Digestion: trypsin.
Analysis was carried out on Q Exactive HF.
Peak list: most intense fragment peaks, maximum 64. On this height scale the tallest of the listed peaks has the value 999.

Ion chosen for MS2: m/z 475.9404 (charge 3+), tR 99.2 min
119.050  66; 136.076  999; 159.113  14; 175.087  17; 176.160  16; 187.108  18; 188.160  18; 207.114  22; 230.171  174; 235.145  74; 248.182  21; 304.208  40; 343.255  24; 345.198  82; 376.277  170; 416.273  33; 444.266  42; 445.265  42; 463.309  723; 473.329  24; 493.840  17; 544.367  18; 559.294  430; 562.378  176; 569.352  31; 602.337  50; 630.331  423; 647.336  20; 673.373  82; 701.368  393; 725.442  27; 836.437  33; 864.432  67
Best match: [TMT6plex]-DVDAAYVSK[TMT6plex]
Estimated confidence: 99%
Mods: a TMT 6/10/11-plex tag on the N-terminus and a TMT 6/10/11-plex tag on K9; Molecular formula: C58[13C]8H106N12[15N]2O20; Calculated monoisotopic mass: 1424.7917 Da; Error: +5.4 ppm; Cleavages seen: 8 of 8; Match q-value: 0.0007; Precursor neutral mass: 1424.799 Da
Fragment ions:
136.076,Y immonium
159.113,internal-VS-28
187.108,internal-VS
230.171,cleaved tag
345.198,b1
376.277,y1
416.273,a2
444.266,b2
463.309,y2
544.367,y3-18
559.294,b3
562.378,y3
602.337,a4
630.331,b4
673.373,a5
701.368,b5
725.442,y4
836.437,a6
864.432,b6